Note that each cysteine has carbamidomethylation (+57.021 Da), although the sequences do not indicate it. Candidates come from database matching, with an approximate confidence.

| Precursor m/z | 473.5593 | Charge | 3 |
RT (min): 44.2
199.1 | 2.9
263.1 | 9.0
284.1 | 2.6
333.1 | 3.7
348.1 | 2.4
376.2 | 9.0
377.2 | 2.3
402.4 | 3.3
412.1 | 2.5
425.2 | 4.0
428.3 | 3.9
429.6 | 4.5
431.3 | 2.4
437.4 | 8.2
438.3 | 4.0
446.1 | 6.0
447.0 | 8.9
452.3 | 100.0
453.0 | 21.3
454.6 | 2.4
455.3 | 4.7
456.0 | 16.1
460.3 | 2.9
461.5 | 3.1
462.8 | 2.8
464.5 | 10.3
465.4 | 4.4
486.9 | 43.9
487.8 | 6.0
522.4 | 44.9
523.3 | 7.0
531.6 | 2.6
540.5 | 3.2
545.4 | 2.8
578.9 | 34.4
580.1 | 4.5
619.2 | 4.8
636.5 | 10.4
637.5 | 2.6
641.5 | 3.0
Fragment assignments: 545.4 is y5, 486.9 is y9++, 522.4 is y10++ +A, 578.9 is y11++ +L, 636.5 is y12++ +D, 263.1 is b2 +M(ox)D, 376.2 is b3 +L, 447.0 is b4 +A, 377.2 is b3 M+1
Proposed sequence: M(ox)DLAPSKDM(ox)GPPK [99%]
Modifications: oxidation on M1 and oxidation on M9; Theoretical neutral mass: 1417.6581 Da; Share of listed intensity explained: 40%; Cleavages seen: 5 of 12; Measured neutral mass: 1417.656 Da; Stretches of unproven order: P5-D8, M9-K13

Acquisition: Sample origin: Homo sapiens. Sample details: strain: CAL-51; material: cell lysate immunoprecipitate; health: breast carcinoma; treatment: PI3K alpha pull-down (p85alpha + p110alpha antibodies); extract: SDS-PAGE gel band above 170 kDa. The sample was digested using trypsin. The data come from LTQ Orbitrap Elite. Fragment tolerance: 0.5 m/z.